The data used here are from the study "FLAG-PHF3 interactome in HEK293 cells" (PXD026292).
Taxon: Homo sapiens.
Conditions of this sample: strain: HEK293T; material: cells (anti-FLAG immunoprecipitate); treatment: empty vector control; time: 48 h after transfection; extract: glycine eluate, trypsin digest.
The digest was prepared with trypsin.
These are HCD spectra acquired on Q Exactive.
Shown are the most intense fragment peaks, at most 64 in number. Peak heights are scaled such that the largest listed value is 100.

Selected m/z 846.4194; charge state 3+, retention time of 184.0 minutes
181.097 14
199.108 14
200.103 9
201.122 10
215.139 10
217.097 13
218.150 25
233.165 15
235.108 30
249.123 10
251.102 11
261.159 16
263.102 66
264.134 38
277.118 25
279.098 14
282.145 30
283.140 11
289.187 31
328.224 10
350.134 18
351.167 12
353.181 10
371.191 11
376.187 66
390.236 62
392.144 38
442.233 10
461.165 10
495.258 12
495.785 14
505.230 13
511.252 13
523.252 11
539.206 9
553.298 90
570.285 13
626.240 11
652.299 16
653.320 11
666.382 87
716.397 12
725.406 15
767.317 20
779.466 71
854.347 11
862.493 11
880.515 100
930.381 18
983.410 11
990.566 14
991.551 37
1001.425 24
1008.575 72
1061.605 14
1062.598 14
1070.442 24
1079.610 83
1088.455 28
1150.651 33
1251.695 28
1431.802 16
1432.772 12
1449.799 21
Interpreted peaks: int PT-H2O (181.10), int PT (199.11), int AQ (200.10), y2-NH3 (201.12), int TL (215.14), y2 (218.15), int IF-CO (233.17), a2 (235.11), int FE-CO (249.12), int DY-CO (251.10), int IF (261.16), b2 (263.10), int FE (277.12), int DY (279.10), y3 (289.19), int TLL (328.22), int DYA (350.13), int PTTA (371.19), b3 (376.19), y4 (390.24), int FED (392.14), int PTTAA (442.23), a4 (495.26), y9-H2O++ (495.79), int DIFE (505.23), b4 (523.25), y5 (553.30), int PTTAAQ (570.29), b5 (652.30), y6 (666.38), y14-H2O++ (716.40), y14++ (725.41), b6 (767.32), y7 (779.47), y8 (880.52), b7 (930.38), b8-H2O (983.41), y9-H2O (990.57), y9-NH3 (991.55), b8 (1001.43), y9 (1008.58), y10-H2O (1061.61), b9-H2O (1070.44), y10 (1079.61), b9 (1088.46), y11 (1150.65), y12 (1251.70), y14-NH3 (1432.77), y14 (1449.80)
Proposed sequence: FDIFEDYASPTTAAQTLLYTAAK [0.99]
Molecular formula: C117H173N25O38
Theoretical neutral mass: 2536.2373 Da
Share of listed intensity explained: 87%
Taxon: Homo sapiens
Precursor neutral mass: 2536.236 Da